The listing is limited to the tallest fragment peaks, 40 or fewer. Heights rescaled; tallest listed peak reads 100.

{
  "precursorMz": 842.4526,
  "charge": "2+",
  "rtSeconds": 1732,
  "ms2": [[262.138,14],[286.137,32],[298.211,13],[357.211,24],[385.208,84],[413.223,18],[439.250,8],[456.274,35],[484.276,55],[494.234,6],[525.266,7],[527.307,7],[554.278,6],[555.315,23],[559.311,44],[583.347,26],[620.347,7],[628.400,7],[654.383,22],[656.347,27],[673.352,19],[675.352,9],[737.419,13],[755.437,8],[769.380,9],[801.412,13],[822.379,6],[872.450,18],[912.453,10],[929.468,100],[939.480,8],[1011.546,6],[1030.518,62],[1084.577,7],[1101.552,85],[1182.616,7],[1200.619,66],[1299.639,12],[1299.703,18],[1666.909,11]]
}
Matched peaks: 262.138: y2 | 286.137: b3 | 298.211: internal-VVV | 357.211: a4 | 385.208: b4 | 484.276: b5 | 559.311: y5 | 583.347: b6 | 654.383: b7 | 673.352: y6 | 737.419: b8-H2O | 755.437: b8 | 801.412: y7 | 872.450: y8 | 912.453: y9-NH3 | 929.468: y9 | 1011.546: b11 | 1030.518: y10 | 1101.552: y11 | 1182.616: y12-H2O | 1200.619: y12 | 1299.703: y13
First choice: ADVVVVATGAQNPTVDK (confidence 0.99)
Formula: C72H122N20O26; Calculated monoisotopic mass: 1682.8839 Da; Precursor mass error: +4.0 ppm; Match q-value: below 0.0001; From protein: Glutamyl-tRNA reductase 1 (hemA1, A5FLE3); Residues: 248-264; Order taken from the database: A1-V3, P13-V15, D16-K17

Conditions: Taxonomy: Flavobacterium johnsoniae. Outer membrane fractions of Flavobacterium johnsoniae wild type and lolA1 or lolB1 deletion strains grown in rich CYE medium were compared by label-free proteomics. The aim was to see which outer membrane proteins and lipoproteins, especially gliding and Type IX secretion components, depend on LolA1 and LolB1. The peptides result from digestion with trypsin. Acquisition instrument: timsTOF Pro.